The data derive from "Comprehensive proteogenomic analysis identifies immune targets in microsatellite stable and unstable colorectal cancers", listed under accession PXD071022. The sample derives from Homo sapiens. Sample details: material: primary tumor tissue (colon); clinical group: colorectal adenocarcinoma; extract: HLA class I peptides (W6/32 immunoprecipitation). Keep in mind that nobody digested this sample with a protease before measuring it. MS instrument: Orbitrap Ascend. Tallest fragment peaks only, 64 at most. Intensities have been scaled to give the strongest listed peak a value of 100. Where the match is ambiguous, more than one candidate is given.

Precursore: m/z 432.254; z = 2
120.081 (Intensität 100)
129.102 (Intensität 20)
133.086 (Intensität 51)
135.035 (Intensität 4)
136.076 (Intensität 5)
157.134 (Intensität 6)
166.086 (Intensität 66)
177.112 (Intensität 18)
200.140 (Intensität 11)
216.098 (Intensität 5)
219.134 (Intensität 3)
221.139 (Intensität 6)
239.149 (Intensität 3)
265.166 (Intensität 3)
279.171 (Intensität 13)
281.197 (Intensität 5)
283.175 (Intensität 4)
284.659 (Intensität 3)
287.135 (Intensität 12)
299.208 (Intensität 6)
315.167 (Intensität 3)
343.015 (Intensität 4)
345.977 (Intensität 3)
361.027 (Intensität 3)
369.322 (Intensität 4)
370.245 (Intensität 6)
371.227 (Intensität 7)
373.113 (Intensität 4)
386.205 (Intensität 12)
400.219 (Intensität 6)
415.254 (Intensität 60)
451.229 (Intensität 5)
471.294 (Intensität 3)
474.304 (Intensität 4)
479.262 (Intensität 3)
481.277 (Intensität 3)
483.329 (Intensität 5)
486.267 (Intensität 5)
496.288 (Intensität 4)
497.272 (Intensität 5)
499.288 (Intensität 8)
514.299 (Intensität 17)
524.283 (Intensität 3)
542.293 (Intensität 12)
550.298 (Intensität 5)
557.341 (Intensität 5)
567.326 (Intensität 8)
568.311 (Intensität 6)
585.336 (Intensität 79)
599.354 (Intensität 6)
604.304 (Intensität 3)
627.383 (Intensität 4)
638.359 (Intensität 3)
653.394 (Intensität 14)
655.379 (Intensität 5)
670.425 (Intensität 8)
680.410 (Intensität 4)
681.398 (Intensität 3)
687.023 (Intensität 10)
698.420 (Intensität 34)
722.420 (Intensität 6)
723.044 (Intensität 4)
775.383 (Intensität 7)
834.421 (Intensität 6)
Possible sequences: {"AKVSQALF": "near certain"}
Chemical formula: C40H66N10O11
Monoisotopic mass: 862.4913 Da
Explained intensity: 55%
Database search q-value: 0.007
What each peak is: 120.081 [Imm-F]; 166.086 [y1]; 200.140 [b2]; 216.098 [internal SQ]; 279.171 [y2]; 281.197 [b3-H2O]; 284.659 [b6-NH3(2+)]; 287.135 [internal SQA]; 299.208 [b3]; 315.167 [internal VSQ]; 386.205 [internal VSQA]; 400.219 [internal SQAL]; 496.288 [b5-H2O]; 497.272 [b5-NH3]; 514.299 [b5]; 557.341 [a6]; 567.326 [b6-H2O]; 568.311 [b6-NH3]; 585.336 [b6]; 670.425 [a7]; 680.410 [b7-H2O]; 681.398 [b7-NH3]; 698.420 [b7]